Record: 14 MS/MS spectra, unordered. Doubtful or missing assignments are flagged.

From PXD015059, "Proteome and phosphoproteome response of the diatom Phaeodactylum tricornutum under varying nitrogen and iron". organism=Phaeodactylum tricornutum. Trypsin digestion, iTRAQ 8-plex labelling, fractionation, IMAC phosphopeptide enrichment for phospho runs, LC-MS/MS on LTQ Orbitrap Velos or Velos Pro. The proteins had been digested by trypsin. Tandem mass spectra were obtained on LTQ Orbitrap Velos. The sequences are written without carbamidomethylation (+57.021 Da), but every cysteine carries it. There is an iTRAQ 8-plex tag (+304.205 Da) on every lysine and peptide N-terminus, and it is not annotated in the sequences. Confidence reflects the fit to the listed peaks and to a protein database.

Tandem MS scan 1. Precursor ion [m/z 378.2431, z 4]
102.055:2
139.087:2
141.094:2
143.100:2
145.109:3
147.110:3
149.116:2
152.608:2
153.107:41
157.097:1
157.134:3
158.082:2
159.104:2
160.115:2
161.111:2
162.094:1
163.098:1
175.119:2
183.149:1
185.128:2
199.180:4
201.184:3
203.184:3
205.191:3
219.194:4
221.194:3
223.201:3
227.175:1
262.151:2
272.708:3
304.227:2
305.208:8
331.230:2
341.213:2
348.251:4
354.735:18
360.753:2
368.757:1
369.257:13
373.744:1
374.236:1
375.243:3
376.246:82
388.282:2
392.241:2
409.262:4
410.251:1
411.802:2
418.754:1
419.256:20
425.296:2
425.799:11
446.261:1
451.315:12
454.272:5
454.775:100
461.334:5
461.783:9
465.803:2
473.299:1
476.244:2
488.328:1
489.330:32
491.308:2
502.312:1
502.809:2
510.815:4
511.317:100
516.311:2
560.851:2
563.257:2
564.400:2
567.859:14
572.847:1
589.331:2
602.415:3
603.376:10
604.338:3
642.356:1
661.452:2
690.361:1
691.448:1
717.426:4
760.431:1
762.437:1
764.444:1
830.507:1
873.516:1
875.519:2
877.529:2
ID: AILAETRK, good, 90%
Precursor error: -4.4 ppm; Share of listed intensity explained: 65%; Backbone bonds with an ion: 6 of 7; Measured neutral mass: 1508.943 Da; Residues the ladder does not order: T6-R7
What each peak is: E immonium at 102.055; internal-LA-CO at 157.134; internal-LA at 185.128; internal-IL-CO at 199.180; internal-IL at 227.175; y6+++ at 341.213; a1 at 348.251; y3++ at 354.735; prec-H2O++++ at 373.744; b1 at 376.246; y4-H2O++ at 410.251; y4++ at 419.256; y5-NH3++ at 446.261; y1 at 451.315; y5++ at 454.775; a2 at 461.334; b2 at 489.330; y6-H2O++ at 502.312; y6-H2O++ iso1 at 502.809; y6++ at 511.317; y7++ at 567.859; b3 at 602.415

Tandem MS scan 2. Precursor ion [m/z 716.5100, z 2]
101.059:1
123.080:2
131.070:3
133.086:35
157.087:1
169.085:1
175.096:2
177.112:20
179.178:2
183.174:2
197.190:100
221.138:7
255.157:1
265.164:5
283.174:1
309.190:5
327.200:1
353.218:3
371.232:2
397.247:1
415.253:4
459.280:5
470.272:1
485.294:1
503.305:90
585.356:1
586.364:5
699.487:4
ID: none found
Measured neutral mass: 1431.005 Da

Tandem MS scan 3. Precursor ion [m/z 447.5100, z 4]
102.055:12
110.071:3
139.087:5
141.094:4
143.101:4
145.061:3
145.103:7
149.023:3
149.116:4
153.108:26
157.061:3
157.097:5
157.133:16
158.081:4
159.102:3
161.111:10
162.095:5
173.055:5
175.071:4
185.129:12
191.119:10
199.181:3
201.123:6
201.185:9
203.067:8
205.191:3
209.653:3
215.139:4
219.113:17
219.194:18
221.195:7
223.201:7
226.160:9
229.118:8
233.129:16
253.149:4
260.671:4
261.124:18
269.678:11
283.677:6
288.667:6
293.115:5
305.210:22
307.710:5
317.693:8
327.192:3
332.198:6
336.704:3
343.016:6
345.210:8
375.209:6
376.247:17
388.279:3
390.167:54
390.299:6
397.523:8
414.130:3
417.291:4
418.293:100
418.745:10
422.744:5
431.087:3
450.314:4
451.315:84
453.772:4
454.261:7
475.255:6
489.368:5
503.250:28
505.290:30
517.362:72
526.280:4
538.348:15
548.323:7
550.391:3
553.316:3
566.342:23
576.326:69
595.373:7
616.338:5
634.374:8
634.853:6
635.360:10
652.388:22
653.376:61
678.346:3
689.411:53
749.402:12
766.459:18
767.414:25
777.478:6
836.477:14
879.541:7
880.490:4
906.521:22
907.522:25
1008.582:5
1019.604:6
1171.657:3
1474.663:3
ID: IVLM(+15.99)QQTSDK, fair, 70%
Measured neutral mass: 1786.011 Da
What each peak is: y1++ at 226.160; y2++ at 283.677; tag ion at 305.210; y3++ at 327.192; a1 at 390.299; b1 at 418.293; y1 at 451.315; a2 at 489.368; b2 at 517.362; y2-H2O at 548.323; y2 at 566.342; y3-H2O at 635.360; y3 at 653.376; b4 at 777.478

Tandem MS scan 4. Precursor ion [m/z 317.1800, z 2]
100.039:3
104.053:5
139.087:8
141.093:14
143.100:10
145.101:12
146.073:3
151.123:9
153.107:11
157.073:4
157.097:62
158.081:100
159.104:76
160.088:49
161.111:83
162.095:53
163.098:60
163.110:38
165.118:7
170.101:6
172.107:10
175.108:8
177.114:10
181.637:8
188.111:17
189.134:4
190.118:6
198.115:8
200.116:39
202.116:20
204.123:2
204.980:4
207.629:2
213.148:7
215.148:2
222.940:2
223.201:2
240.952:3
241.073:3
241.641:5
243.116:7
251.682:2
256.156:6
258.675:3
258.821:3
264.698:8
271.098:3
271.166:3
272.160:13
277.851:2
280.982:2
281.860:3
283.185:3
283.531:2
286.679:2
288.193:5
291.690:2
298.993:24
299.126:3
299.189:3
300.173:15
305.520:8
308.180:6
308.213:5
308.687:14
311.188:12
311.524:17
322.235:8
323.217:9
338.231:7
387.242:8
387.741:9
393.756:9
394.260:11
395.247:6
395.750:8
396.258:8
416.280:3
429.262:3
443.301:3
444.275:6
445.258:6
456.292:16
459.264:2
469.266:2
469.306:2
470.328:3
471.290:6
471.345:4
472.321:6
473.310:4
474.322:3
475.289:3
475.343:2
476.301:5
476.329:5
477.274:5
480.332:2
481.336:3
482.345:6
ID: none found
Measured neutral mass: 632.345 Da

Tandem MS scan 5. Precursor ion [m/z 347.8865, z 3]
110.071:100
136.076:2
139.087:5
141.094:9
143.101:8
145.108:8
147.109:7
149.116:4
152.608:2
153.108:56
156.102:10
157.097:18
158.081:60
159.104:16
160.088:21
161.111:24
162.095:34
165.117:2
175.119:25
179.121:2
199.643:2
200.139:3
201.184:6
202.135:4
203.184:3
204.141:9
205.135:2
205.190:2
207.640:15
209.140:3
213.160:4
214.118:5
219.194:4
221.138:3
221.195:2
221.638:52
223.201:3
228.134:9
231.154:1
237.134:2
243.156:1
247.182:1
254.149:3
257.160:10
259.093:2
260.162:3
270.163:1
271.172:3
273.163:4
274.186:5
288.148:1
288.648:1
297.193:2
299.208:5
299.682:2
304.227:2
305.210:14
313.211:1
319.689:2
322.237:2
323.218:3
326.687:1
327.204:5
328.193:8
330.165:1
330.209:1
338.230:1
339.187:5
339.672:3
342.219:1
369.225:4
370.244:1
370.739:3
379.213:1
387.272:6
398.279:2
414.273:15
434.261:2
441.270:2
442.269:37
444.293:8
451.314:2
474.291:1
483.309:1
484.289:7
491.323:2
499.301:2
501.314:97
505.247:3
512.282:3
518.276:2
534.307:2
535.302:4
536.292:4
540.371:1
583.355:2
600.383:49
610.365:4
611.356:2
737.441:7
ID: HVGGLVR, fair, 75%; or HVGGIVR, speculative, 15%
The sequence fits with Ile and with Leu.
Measured neutral mass: 1040.638 Da
What each peak is under the best match: H immonium at 110.071; internal-VG at 157.097; y1 at 175.119; internal-LV at 213.160; internal-VGG at 214.118; b1++ at 221.638; internal-GGL at 228.134; y2-NH3 at 257.160; b2++ at 271.172; y2 at 274.186; b3++ at 299.682; tag ion at 305.210; internal-VGGL at 327.204; b4++ at 328.193; y3-NH3 at 370.244; y3 at 387.272; a1 at 414.273; b1 at 442.269; y4 at 444.293; y5-NH3 at 484.289; y5 at 501.314; y6-NH3 at 583.355; y6 at 600.383

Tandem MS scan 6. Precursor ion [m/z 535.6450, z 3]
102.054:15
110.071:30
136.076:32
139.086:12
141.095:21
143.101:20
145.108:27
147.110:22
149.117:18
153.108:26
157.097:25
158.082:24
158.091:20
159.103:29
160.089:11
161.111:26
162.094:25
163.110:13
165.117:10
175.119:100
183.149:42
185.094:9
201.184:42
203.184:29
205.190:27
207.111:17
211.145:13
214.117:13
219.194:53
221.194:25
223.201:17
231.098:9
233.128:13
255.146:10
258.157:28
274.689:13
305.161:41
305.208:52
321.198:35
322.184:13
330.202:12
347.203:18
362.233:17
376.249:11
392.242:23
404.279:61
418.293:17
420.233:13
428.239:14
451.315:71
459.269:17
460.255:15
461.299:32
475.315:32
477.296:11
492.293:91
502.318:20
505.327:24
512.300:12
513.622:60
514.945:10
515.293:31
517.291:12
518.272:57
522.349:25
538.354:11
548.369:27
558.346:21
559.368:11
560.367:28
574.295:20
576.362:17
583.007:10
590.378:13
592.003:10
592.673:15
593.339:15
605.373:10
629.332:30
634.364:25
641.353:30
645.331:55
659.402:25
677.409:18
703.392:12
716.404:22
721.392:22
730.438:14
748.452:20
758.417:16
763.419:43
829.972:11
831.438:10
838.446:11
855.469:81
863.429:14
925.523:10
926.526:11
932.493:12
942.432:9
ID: GVVLTDGTVVNAR, fair, 80%
Measured neutral mass: 1603.913 Da
What each peak is: y1-NH3 at 158.091; y1 at 175.119; b1 at 362.233; y4 at 459.269; b2 at 461.299; y5 at 558.346; b3 at 560.367; y7 at 716.404; y8 at 831.438; y9 at 932.493

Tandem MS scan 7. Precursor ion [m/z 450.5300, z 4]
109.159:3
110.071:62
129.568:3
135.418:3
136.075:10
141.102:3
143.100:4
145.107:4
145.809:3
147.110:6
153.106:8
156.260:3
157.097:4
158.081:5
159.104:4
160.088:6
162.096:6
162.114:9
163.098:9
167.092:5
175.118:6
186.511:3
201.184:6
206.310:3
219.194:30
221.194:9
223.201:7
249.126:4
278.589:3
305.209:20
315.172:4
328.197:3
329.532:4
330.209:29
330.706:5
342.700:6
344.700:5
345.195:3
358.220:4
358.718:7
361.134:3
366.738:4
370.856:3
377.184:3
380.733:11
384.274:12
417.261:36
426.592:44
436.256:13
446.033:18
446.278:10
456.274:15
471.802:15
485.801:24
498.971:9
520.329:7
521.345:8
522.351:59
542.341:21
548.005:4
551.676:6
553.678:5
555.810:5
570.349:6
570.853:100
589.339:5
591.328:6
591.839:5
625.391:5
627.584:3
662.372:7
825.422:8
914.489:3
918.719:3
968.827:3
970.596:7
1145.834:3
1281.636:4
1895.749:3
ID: VRAEPLLGHAK, fair, 65%
Measured neutral mass: 1798.091 Da
What each peak is: H immonium at 110.071; tag ion at 305.209; y3++ at 330.209; y4++ at 358.718; b4++ at 380.733; b9+++ at 426.592; prec-H2O++++ at 446.033; prec-NH3++++ at 446.278; y6++ at 471.802; b6++ at 485.801; y7++ at 520.329; y2 at 522.351; b7++ at 542.341; b8++ at 570.853; internal-PLLGHA at 589.339; b6 at 970.596

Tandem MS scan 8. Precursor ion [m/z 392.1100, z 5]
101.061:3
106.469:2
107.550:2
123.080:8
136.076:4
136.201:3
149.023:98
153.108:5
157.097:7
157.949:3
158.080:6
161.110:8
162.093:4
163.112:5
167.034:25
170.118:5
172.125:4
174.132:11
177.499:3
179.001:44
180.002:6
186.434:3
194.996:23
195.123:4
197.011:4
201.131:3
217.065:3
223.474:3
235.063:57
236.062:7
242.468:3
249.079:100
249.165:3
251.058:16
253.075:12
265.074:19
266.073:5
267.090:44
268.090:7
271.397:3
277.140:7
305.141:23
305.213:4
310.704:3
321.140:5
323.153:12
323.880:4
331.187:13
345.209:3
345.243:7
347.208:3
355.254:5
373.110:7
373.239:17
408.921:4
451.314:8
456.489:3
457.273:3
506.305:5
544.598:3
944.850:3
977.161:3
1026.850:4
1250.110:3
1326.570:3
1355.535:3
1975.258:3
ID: unassigned
Measured neutral mass: 1955.514 Da

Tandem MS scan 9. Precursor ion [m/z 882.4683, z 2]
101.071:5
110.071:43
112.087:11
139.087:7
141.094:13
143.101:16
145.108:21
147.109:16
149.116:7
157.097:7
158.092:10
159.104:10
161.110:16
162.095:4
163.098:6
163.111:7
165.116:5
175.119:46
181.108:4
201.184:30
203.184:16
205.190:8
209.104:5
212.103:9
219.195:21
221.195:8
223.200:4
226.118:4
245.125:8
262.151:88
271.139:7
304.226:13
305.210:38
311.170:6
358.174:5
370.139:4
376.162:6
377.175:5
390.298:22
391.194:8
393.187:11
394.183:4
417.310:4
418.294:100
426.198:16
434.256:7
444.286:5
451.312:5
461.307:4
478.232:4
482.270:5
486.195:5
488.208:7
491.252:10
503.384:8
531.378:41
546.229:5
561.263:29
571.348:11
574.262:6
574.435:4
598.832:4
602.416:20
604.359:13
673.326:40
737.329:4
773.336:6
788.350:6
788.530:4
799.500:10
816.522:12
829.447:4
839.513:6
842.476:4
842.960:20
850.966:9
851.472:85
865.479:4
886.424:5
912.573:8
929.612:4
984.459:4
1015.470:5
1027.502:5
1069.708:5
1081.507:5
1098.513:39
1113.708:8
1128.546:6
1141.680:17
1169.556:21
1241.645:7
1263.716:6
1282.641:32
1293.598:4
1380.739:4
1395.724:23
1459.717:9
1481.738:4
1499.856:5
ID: ILAPNVDVM(+15.99)NDSR, fair, 80%
Measured neutral mass: 1762.922 Da
What each peak is: R-NH3 immonium at 112.087; y1-NH3 at 158.092; y1 at 175.119; y2-NH3 at 245.125; y2 at 262.151; tag ion at 305.210; internal-PNV at 311.170; y3 at 377.175; a1 at 390.298; b1 at 418.294; internal-PNVD at 426.198; a2 at 503.384; b2 at 531.378; b3 at 602.416; y6-CH4SO at 673.326; y6 at 737.329; y7-CH4SO at 788.350; b6 at 912.573; y10-CH4SO at 1098.513; y11-CH4SO at 1169.556; y12-CH4SO at 1282.641

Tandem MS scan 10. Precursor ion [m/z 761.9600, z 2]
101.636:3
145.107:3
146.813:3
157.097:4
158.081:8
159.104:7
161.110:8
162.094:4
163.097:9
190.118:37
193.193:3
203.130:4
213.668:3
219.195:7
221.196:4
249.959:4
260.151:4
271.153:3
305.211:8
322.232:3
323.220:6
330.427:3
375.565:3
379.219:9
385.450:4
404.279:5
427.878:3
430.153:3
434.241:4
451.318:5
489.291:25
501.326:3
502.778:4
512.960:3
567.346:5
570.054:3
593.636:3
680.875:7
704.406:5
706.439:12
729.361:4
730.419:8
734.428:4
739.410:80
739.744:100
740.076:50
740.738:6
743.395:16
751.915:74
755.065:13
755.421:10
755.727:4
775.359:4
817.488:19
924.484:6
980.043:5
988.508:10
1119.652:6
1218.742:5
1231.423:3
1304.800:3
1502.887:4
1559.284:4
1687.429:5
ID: VYHIPTGK, tentative, 60%
Measured neutral mass: 1521.905 Da
What each peak is: tag ion at 305.211; b1 at 404.279; y1 at 451.318; b2 at 567.346; b3 at 704.406; y4 at 706.439; b4 at 817.488; y7 at 1119.652

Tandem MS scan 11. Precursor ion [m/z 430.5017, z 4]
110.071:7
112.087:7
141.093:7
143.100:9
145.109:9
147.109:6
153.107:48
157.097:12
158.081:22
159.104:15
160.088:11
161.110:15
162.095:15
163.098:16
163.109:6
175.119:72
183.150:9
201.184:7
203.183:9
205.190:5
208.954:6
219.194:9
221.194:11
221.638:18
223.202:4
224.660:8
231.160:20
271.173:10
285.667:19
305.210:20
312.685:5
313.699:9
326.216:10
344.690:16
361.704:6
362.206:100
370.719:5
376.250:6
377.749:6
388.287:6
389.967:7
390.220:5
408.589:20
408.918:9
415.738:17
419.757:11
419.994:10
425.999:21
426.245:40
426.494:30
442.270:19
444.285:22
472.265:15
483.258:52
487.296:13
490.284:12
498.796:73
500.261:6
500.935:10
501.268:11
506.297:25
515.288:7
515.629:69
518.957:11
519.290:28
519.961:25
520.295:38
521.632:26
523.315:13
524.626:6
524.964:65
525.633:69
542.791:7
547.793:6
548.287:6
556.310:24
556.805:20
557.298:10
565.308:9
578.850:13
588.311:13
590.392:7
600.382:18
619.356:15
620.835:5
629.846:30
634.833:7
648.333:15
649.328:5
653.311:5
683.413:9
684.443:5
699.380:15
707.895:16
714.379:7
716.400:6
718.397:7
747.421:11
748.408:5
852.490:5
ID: RFDQNFKR, fair, 70%
Measured neutral mass: 1717.978 Da
What each peak is: R-NH3 immonium at 112.087; y1 at 175.119; b1++ at 231.160; tag ion at 305.210; b3++ at 362.206; y3++ at 377.749; prec-H2O++++ at 425.999; b5++ at 483.258; y5-NH3++ at 490.284; y5++ at 498.796; b7+++ at 515.629; b6-H2O++ at 547.793; b6-NH3++ at 548.287; y6++ at 556.310; y2-NH3 at 590.392; y7-H2O++ at 620.835; y7++ at 629.846

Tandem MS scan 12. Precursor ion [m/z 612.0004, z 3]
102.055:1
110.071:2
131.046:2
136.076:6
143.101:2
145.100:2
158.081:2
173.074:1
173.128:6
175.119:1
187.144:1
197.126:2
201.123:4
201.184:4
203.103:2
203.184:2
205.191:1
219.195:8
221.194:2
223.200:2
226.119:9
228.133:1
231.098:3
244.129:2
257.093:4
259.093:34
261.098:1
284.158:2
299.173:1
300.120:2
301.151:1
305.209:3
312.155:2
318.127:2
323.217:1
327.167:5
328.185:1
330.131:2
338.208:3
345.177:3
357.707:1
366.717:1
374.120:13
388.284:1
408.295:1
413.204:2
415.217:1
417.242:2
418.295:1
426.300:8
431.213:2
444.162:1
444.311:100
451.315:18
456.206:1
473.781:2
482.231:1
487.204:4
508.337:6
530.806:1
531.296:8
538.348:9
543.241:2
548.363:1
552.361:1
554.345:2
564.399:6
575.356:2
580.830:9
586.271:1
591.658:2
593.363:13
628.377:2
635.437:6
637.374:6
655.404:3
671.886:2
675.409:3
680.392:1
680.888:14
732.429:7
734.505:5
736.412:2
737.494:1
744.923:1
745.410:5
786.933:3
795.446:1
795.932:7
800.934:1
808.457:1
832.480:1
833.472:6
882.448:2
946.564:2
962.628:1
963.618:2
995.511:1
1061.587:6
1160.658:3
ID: unassigned
Measured neutral mass: 1832.979 Da

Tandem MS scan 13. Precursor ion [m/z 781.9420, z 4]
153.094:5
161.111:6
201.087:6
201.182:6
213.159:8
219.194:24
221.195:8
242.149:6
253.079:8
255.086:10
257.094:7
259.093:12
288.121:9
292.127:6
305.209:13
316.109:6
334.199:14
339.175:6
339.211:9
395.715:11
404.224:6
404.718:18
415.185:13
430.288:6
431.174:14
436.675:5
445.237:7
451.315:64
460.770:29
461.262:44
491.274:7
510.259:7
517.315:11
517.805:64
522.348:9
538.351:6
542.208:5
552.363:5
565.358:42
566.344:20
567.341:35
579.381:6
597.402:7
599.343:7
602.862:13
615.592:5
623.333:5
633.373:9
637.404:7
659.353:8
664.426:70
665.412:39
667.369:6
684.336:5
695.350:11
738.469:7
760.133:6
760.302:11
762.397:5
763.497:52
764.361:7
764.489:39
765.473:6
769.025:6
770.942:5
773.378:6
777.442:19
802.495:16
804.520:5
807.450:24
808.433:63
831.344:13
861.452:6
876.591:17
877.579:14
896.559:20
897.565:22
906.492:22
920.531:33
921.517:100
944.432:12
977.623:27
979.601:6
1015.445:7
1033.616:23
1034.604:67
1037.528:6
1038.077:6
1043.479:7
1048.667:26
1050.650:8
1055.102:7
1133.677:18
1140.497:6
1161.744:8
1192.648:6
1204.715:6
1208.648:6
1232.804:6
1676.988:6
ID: none found
Measured neutral mass: 3123.739 Da

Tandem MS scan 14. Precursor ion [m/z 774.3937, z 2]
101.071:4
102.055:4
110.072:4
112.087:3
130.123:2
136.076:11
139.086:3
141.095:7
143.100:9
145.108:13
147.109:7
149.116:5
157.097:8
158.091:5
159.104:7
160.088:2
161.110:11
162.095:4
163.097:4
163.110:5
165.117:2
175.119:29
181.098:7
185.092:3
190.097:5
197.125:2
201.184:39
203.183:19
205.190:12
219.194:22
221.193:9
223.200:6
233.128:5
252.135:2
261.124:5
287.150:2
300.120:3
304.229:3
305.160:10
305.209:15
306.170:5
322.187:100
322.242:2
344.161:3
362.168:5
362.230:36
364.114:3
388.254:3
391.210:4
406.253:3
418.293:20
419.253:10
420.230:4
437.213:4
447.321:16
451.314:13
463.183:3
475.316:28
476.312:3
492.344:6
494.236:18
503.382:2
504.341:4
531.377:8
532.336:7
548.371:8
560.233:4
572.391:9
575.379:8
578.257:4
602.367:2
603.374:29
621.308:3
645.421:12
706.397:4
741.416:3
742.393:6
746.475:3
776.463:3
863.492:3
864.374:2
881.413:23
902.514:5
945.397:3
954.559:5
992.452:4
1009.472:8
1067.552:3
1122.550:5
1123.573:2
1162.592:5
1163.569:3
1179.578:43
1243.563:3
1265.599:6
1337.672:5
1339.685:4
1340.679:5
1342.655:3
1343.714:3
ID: GLQPYTM(+15.99)DFR, fair, 75%
Measured neutral mass: 1546.773 Da
What each peak is: Q immonium at 101.071; R-NH3 immonium at 112.087; Y immonium at 136.076; y1-NH3 at 158.091; y1 at 175.119; y2-NH3 at 305.160; tag ion at 305.209; y2 at 322.187; internal-PYT-H2O at 344.161; internal-PYT at 362.168; b1 at 362.230; internal-TM(+15.99)D at 364.114; y3 at 437.213; a2 at 447.321; b2 at 475.316; a3 at 575.379; b3 at 603.374; prec-CH4SO++ at 742.393; b5 at 863.492; y7-CH4SO at 881.413; y7 at 945.397; y8-CH4SO at 1009.472; y9-CH4SO at 1122.550